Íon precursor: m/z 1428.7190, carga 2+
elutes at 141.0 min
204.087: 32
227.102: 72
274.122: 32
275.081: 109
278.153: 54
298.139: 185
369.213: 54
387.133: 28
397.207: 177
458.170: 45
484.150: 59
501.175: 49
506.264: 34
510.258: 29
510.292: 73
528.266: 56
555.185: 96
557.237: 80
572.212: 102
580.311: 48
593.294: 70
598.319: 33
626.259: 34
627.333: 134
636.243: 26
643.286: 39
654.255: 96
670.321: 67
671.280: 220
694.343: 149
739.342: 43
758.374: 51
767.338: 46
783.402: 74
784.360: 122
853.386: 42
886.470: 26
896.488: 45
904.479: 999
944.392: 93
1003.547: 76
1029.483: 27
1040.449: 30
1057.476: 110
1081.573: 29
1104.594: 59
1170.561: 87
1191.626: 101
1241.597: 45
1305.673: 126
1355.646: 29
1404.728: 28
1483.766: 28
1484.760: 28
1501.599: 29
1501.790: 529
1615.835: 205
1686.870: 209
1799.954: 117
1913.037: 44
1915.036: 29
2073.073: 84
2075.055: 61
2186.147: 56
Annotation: 278.153 [y2 +MK], 506.264 [y4 +EV], 593.294 [y5 +S], 694.343 [y6 +T], 904.479 [y8 +PI], 1003.547 [y9 +V], 1104.594 [y10 +T], 1191.626 [y11 +S], 1305.673 [y12 +N], 1404.728 [y13 +V], 1501.790 [y14 +P], 1615.835 [y15 +N], 1686.870 [y16 +A], 1799.954 [y17 +I], 1913.037 [y18 +I], 2073.073 [y19 +C(cam)], 2186.147 [y20 +I], 275.081 [b2 +NC(cam)], 501.175 [b4 +PE], 572.212 [b5 +A], 671.280 [b6 +V], 784.360 [b7 +I], 944.392 [b8 +C(cam)], 1057.476 [b9 +I], 1170.561 [b10 +I], 1241.597 [b11 +A], 1355.646 [b12 +N], 886.470 [y8-H2O], 1483.766 [y14-H2O], 1484.760 [y14-NH3], 484.150 [b4-NH3], 555.185 [b5-NH3], 654.255 [b6-NH3], 767.338 [b7-NH3], 1040.449 [b9-NH3], 643.286 [a6], 1029.483 [a9], 227.102 [internal PE], 274.122 [internal IC(cam)], 298.139 [internal PEA], 387.133 [internal C(cam)PE], 397.207 [internal PEAV], 458.170 [internal C(cam)PEA], 510.292 [internal PEAVI], 528.266 [internal PITSE], 598.319 [internal PVNSTV], 627.333 [internal PITSEV], 670.321 [internal PEAVIC(cam)]
Candidates:
  NC(cam)PEAVIC(cam)IIANPVNSTVPITSEVMK | 99%
Calculated monoisotopic mass: 2855.4231 Da
Mass error: +0.1 ppm
Share of listed intensity explained: 88%
Bonds covered: 20 of 25
Organism: Sparus aurata
Neutral mass: 2855.423 Da
Residues the ladder does not order: N1-C2, P3-E4, P19-I20, E23-V24, M25-K26

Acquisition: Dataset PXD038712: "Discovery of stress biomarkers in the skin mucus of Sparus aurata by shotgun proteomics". The sample under study is from Sparus aurata. The sample: material: skin mucus; treatment: hypoxia. Digestion of the proteins employed trypsin. Mass spectrometer used: Q Exactive.